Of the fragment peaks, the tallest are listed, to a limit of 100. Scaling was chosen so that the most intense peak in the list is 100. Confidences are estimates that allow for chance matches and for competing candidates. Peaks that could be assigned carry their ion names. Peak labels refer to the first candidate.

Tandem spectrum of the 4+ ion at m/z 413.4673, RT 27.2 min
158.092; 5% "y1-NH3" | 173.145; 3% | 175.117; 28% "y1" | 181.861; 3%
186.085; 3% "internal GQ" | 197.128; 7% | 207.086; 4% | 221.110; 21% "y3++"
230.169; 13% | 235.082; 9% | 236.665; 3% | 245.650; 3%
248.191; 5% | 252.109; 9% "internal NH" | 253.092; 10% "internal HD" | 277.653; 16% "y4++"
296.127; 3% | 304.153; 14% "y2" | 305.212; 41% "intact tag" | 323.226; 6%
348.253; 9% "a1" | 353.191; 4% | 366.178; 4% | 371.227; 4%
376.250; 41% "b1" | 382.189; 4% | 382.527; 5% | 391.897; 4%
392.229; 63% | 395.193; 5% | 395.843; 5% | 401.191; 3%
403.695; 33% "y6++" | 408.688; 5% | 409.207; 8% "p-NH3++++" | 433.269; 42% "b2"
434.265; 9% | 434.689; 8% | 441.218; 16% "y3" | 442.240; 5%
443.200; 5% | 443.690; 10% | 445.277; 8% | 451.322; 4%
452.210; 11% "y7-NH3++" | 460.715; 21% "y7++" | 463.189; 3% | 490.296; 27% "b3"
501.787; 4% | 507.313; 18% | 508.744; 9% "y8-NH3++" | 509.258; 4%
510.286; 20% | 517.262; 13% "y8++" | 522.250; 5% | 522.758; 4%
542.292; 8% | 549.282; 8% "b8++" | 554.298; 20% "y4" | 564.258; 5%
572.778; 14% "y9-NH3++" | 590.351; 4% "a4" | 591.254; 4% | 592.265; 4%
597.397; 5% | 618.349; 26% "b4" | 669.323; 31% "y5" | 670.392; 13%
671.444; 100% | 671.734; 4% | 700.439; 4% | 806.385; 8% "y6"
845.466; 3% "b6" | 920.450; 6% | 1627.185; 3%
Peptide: [+304.2071]-AGGQINHDLHER 99%
Molecular formula: C63[13C]7H112N22[15N]2O22
Calculated mass: 1649.8559 Da
Bond coverage: 11 of 11
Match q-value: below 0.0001
Measured neutral mass: 1649.840 Da
Order not fixed by the main ion series: none

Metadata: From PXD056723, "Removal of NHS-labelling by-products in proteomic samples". The study's record names Homo sapiens and Bos taurus. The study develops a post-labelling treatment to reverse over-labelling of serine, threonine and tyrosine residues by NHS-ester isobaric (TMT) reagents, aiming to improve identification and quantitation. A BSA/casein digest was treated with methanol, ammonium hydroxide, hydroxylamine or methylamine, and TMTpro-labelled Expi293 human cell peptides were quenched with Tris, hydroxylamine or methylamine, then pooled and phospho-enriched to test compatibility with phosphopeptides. The sample: strain: Expi293; material: cell line tryptic peptides; treatment: Tris quench. The digestion used trypsin. Tandem mass spectra were obtained on Orbitrap Ascend by means of HCD fragmentation.